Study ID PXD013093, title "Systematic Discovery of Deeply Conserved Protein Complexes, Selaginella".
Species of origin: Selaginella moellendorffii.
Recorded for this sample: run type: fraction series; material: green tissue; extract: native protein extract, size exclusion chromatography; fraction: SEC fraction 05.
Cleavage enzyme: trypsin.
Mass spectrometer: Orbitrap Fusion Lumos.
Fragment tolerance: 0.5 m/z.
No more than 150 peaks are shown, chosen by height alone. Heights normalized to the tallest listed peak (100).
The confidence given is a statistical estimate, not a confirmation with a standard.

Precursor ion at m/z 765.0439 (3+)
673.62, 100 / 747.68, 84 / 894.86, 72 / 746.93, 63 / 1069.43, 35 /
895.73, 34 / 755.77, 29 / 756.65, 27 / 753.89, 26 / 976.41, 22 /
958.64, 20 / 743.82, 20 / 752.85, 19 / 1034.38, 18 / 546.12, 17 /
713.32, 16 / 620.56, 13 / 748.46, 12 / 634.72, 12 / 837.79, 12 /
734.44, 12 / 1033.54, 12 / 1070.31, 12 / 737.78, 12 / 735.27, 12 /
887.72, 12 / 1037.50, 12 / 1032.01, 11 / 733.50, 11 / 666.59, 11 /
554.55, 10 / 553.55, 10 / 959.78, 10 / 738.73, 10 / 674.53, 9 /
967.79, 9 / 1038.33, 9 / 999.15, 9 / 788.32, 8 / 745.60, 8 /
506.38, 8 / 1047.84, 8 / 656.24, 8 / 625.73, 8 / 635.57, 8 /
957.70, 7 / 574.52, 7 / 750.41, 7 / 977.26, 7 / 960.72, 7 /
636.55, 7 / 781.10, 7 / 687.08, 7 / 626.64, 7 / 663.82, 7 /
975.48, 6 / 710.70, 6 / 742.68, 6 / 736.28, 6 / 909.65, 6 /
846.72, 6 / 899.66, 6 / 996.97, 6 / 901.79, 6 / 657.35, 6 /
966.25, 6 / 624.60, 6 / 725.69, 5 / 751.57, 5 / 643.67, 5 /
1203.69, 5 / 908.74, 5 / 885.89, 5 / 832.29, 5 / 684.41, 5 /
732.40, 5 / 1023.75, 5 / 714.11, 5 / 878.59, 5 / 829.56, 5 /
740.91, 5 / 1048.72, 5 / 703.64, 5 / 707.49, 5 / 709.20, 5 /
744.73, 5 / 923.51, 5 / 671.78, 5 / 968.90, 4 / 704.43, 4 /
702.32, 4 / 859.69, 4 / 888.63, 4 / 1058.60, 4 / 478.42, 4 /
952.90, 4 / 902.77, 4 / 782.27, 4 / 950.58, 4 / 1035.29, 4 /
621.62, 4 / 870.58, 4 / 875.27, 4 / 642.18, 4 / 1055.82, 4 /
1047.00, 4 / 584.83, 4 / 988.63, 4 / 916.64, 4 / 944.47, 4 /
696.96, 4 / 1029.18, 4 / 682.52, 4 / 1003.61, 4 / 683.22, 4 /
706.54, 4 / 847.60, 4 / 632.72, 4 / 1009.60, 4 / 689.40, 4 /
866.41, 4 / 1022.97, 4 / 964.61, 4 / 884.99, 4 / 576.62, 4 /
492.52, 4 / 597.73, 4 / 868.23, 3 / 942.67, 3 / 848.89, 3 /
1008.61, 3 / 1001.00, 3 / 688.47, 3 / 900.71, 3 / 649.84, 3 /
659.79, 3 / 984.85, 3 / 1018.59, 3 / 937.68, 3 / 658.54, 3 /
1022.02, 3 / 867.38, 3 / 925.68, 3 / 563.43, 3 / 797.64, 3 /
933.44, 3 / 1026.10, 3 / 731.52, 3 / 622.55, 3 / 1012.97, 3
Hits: {"GVADYPAGHDYGPM[+15.9949]LLQFLGR": "secure, 99%"}
Modifications: oxidation on M14
Calculated monoisotopic mass: 2292.0997 Da
Share of listed intensity explained: 12%
Backbone bonds with an ion: 5 of 20
Organism: Selaginella moellendorffii
Stretches of unproven order: G1-V2, D4-Y5, P6-L15, Q17-R21
Assignments:
620.56  y5
733.50  y6
894.86  y16++
1033.54  y18++
1069.43  y19++
976.41  y17++ or y8-NH3
621.62  y5 isotope